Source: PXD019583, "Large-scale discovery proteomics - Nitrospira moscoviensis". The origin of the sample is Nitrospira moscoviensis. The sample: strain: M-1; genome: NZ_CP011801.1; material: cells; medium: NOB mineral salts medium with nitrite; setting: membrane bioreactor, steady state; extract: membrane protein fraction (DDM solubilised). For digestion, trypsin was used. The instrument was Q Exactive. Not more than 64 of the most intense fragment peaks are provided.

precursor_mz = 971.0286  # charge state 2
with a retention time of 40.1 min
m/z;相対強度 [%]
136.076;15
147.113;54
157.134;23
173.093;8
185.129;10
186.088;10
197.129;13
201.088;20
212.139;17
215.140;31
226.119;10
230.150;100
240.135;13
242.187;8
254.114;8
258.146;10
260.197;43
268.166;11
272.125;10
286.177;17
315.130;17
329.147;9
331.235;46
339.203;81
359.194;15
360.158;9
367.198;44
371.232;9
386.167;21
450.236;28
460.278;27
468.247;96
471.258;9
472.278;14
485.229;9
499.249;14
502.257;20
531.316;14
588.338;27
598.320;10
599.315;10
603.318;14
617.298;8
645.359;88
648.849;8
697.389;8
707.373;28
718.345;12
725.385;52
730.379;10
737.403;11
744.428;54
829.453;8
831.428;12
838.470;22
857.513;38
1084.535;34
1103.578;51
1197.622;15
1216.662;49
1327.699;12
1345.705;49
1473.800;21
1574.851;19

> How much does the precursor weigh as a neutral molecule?
Evaluating 2 × (m/z − 1.00728) gives 1940.043 Da.

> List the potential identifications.
[Gln->pyro-Glu]-QAAITKELMDIVGGAEALK (almost certain)

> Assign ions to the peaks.
147.113 y1, 157.134 int AI-CO, 173.093 int AE-CO, 185.129 int AI, 186.088 int GGA, 197.129 int IT-H2O, 201.088 int AE, 212.139 int TK-H2O, 215.140 int IT, 226.119 a3, 230.150 int TK, 240.135 int KE-H2O, 242.187 y2-H2O, 254.114 b3, 258.146 int KE, 260.197 y2, 268.166 int AIT-H2O, 272.125 int AEA, 286.177 int AIT, 315.130 int GGAE, 329.147 int GAEA, 331.235 y3, 339.203 a4, 359.194 int TKE, 360.158 int LMD, 367.198 b4, 371.232 int KEL, 450.236 b5-H2O, 460.278 y4, 468.247 b5, 472.278 int ITKE, 531.316 y5, 588.338 y6, 599.315 b11(2+), 645.359 y7, 648.849 b12(2+), 697.389 a7, 707.373 b7-H2O, 725.385 b7, 737.403 y14(2+), 744.428 y8, 838.470 b8, 857.513 y9, 1084.535 b10, 1103.578 y11, 1197.622 b11, 1216.662 y12, 1327.699 y13-H2O, 1345.705 y13, 1473.800 y14, 1574.851 y15

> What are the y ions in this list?
y1, y2, y3, y4, y5, y6, y7, y8, y9, y11, y12, y13, y14 and y15.

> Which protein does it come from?
ATP synthase gamma chain (atpG, A0A0K2G6Y5), residues 274 to 292.